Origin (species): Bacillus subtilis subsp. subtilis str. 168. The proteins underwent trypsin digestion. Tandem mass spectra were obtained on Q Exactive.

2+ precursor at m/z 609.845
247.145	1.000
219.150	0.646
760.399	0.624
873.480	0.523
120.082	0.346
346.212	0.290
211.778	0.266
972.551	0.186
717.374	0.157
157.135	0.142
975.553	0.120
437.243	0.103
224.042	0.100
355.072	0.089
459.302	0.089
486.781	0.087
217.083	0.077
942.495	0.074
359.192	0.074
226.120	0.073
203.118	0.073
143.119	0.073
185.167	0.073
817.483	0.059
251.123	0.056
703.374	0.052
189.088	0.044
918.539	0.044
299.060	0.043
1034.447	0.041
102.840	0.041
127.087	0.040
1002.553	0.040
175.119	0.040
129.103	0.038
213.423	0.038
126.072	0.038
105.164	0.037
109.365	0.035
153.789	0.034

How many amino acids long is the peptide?
Residue count: 11.

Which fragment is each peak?
703.374 -> y6; 873.480 -> y8 +LG; 437.243 -> y8(2+); 972.551 -> y9 +V; 486.781 -> y9(2+); 247.145 -> b2 +VF; 346.212 -> b3 +V; 459.302 -> b4 +L; 760.399 -> b7 +GED; 129.103 -> y1-H2O; 219.150 -> a2; 120.082 -> imm. F

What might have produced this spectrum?
VFVLGEDVGRK (near certain)

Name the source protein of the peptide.
2-oxoisovalerate dehydrogenase subunit beta (bfmBAB, P37941), residues 24 to 34.

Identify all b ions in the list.
b2, b3, b4 and b7.

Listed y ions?
y6, y8 and y9.

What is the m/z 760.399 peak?
Ion b7 is the peak at m/z 760.399: the first 7 residues (VFVLGED), charge 1+.